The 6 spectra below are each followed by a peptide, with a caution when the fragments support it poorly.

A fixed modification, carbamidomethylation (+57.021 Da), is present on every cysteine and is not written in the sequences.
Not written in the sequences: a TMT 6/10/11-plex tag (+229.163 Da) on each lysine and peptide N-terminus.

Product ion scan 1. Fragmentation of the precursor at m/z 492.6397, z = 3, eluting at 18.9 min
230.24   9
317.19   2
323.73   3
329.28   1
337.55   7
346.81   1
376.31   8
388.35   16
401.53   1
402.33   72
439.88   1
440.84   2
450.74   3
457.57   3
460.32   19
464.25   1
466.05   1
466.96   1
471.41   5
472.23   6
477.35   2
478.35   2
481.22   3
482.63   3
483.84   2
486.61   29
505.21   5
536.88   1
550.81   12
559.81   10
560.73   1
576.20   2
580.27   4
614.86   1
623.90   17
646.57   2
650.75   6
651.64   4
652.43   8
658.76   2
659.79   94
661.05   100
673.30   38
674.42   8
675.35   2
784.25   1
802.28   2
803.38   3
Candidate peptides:
1. SKEPAEK, probability 0.99
PTMs: only the fixed ones
From protein: Neuronal tyrosine-phosphorylated phosphoinositide-3-kinase adapter 2 (Nyap2, Q8BM65)
Matched peaks:
  376.31 y1
  505.21 y2
  576.20 y3
  673.30 y4
  580.27 y6++
  803.38 b3
  450.74 b4++
  550.81 b6++

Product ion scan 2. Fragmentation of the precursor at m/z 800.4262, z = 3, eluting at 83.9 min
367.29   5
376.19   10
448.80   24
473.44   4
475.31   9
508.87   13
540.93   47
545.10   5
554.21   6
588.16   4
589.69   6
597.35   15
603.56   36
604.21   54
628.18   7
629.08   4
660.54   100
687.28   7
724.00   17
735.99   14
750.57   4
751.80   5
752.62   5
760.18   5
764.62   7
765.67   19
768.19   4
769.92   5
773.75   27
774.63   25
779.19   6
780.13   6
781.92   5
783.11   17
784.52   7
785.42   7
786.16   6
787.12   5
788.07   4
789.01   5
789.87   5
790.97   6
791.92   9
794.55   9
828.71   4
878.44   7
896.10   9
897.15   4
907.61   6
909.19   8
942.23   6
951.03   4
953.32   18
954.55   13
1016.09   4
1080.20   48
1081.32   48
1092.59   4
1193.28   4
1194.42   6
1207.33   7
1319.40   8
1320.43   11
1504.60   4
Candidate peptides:
1. TPTVPDLPGVLPSPPDGPEER, probability 0.90
PTMs: only the fixed ones
From protein: Protein MTSS 1 (Mtss1, Q8R1S4)
Matched peaks:
  896.10 y8
  448.80 y8++
  1080.20 y10
  540.93 y10++
  1193.28 y11
  597.35 y11++
  724.00 y14++
  780.13 y15++
  628.18 b4
  953.32 b7
  604.21 b10++
  1319.40 b11
  660.54 b11++
  791.92 b14-H2O++
  794.55 p-H2O+++
  897.15 y8 M+1

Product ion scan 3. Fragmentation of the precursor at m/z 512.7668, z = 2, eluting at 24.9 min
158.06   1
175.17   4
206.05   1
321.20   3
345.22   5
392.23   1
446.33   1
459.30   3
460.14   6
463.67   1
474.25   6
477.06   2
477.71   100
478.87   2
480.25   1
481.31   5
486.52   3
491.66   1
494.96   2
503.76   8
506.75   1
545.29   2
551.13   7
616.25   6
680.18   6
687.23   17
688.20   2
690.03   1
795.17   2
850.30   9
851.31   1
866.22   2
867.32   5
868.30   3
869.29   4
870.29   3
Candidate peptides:
1. DEAAAYR, probability 0.99
PTMs: only the fixed ones
From protein: Amyloid-beta A4 precursor protein-binding family A member 1 (Apba1, B2RUJ5)
Matched peaks:
  175.17 y1
  551.13 y5
  680.18 y6
  345.22 b1
  474.25 b2
  616.25 b4
  687.23 b5
  850.30 b6
  321.20 y2-NH3
  503.76 p-H2O++
  688.20 b5 M+1
  851.31 b6 M+1

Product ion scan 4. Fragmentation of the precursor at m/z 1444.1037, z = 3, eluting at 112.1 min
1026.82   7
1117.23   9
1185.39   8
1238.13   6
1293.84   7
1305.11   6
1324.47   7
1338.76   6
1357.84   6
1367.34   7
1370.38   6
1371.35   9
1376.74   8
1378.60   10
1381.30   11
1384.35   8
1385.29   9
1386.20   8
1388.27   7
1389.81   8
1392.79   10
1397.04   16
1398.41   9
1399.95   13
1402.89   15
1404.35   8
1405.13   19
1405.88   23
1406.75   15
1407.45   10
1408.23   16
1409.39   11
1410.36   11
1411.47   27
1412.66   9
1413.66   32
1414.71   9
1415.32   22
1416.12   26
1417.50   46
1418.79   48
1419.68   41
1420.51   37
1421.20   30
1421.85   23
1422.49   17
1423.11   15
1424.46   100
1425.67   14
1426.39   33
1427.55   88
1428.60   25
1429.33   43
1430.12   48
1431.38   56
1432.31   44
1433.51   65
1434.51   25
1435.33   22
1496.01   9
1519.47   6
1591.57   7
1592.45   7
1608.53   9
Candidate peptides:
1. LGDFGLATIVDGPLYTVCGTPTYVAPEIIAETGYGLK, probability 0.60
2. anything else, probability 0.40
Matched peaks:
  1293.84 y10
  1185.39 y20++
  1519.47 b27++
  1357.84 y23-H2O++

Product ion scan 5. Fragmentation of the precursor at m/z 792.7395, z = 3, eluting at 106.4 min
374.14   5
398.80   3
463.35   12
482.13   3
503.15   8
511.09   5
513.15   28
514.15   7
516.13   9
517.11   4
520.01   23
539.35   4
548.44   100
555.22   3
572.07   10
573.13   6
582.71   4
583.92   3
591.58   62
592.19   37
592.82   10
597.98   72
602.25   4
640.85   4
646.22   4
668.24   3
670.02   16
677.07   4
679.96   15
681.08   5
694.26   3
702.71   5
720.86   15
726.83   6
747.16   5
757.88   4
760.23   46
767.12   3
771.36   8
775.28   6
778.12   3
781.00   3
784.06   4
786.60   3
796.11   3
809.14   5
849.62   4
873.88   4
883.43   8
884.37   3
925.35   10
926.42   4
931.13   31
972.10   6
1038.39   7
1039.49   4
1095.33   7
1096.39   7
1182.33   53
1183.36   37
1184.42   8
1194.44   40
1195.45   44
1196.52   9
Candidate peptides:
1. LPDLQEIGVPLYES(ph)PPGSR, probability 0.99
PTMs: phosphorylation on S14
From protein: Protocadherin-8 (Pcdh8, Q7TSK3)
Matched peaks:
  513.15 y5
  679.96 y6
  809.14 y7
  1182.33 y10
  591.58 y10++
  670.02 y12++
  555.22 b3
  668.24 b4
  925.35 b6
  463.35 b6++
  1038.39 b7
  1194.44 b9
  597.98 b9++
  646.22 b10++
  883.43 b14-H3PO4++
  760.23 p-H3PO4+++
  514.15 y5 M+1
  681.08 y6 M+1
  926.42 b6 M+1
  1039.49 b7 M+1
  1183.36 y10 M+1

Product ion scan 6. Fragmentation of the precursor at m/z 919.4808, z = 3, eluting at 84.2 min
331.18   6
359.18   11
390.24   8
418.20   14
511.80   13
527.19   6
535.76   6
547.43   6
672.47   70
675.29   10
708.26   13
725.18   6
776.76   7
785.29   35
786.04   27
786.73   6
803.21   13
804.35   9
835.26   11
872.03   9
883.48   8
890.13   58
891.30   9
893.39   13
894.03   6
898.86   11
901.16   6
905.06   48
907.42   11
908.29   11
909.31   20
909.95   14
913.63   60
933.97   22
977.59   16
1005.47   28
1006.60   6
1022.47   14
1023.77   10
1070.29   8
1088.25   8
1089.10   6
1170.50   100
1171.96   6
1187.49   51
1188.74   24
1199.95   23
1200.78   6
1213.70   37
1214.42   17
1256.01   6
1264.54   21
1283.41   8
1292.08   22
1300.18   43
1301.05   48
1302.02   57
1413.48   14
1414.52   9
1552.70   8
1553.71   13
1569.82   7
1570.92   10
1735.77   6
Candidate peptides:
1. TSPCQSPTVPEYSAPSLPIRPSR, probability 0.99
PTMs: only the fixed ones
From protein: Synaptojanin-1 (Synj1, Q8CHC4)
Matched peaks:
  359.18 y3
  725.18 y6
  1022.47 y9
  511.80 y9++
  547.43 y10++
  672.47 y12++
  1569.82 y14
  785.29 y14++
  835.26 y15++
  933.97 y17++
  977.59 y18++
  1170.50 y21++
  1213.70 y22++
  331.18 b1
  418.20 b2
  675.29 b4
  803.21 b5
  890.13 b6
  1088.25 b8
  1187.49 b9
  1413.48 b11
  1199.95 b20++
  1292.08 b22++
  708.26 y6-NH3
  1005.47 y9-NH3
  1552.70 y14-NH3
  1070.29 b8-H2O
  390.24 a2
  907.42 y8-H2O or b15-H2O++
  913.63 p-H2O+++
  891.30 b6 M+1
  1006.60 y9-NH3 M+1
  1089.10 b8 M+1
  1414.52 b11 M+1

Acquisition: Sample species: Mus musculus. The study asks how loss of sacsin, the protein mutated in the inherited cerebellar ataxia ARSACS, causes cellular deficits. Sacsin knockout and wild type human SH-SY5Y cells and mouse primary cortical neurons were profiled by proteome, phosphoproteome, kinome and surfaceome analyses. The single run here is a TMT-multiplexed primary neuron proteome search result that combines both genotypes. Protein cleavage by trypsin. Precursors were fragmented using CID. Fragment tolerance: 0.5 m/z.